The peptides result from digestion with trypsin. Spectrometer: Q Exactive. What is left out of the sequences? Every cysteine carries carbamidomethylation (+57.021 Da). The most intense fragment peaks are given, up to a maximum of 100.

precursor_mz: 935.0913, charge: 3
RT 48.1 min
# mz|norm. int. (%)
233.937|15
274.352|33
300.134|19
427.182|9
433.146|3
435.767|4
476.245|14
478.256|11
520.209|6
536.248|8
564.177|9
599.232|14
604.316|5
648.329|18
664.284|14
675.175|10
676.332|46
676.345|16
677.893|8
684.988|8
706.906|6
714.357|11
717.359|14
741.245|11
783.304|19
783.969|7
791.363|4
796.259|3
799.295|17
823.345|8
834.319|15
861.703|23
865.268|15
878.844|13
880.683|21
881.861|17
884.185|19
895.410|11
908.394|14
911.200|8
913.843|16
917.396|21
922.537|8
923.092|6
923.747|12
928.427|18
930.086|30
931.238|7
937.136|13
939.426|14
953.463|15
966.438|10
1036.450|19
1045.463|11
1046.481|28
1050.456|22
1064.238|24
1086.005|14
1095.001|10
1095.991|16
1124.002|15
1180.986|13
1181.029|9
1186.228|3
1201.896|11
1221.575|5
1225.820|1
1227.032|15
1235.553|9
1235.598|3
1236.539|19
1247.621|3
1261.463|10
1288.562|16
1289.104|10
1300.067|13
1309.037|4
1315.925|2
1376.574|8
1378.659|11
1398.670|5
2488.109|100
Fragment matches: 1036.45: y17-18^2, 1236.54: y21-17^2, 928.43: y7, 881.86: b15^2, 676.35: y5, 1086.01: y18-18^2, 1300.07: y22-18^2, 1045.46: y17^2, 1378.66: y11, 1095.00: y18^2, 1181.03: y20^2, 791.36: y6
Peptide call: WQQGN[Deamidated]VFSCSVMHEALHN[Deamidated]HYTQK
Certainty: 30%
Competing matches: WQQGNVFSCSVMHEALHN[Deamidated]HYTQK isolated at M+1 - 20%; none of these - 50%
Observed mass: 2802.252 Da